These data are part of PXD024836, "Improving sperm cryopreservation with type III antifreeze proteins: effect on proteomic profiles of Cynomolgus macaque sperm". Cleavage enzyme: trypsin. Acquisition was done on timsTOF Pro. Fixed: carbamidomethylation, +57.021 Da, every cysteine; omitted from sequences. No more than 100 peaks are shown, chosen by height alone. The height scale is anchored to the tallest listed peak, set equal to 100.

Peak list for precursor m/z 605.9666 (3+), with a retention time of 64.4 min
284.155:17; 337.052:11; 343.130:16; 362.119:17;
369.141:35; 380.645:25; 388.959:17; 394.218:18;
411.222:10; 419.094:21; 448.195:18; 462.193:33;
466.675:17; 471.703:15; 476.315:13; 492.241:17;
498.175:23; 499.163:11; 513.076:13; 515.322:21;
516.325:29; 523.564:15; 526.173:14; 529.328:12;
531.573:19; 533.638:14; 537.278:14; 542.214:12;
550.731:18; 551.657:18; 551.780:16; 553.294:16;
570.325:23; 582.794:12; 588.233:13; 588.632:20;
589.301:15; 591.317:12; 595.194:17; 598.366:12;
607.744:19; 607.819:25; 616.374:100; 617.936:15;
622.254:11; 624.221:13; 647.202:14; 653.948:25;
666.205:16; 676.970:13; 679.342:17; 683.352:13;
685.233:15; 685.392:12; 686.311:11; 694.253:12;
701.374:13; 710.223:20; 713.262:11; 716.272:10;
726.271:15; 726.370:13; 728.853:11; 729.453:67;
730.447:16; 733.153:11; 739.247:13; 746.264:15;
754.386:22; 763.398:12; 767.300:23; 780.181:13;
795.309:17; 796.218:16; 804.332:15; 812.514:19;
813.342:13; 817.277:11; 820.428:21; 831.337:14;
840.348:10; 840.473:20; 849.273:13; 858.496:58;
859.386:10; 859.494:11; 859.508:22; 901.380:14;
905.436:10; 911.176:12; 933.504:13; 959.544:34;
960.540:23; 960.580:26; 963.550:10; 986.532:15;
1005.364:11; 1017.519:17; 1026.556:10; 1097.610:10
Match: QEQEDNLTEITNLLR
Estimated confidence: 90%
Formula: C75H126N22O30 | Error: -12.7 ppm | Explained intensity: 24% | Bonds covered: 5 of 14
Fragment ions:
mz,ion
369.141,b3-NH3
498.175,b4-NH3
515.322,y4
598.366,y5-H2O
616.374,y5
726.271,b6-H2O
729.453,y6
840.473,y7-H2O
858.496,y7
859.494,y7 isotope
959.544,y8
960.540,y8 isotope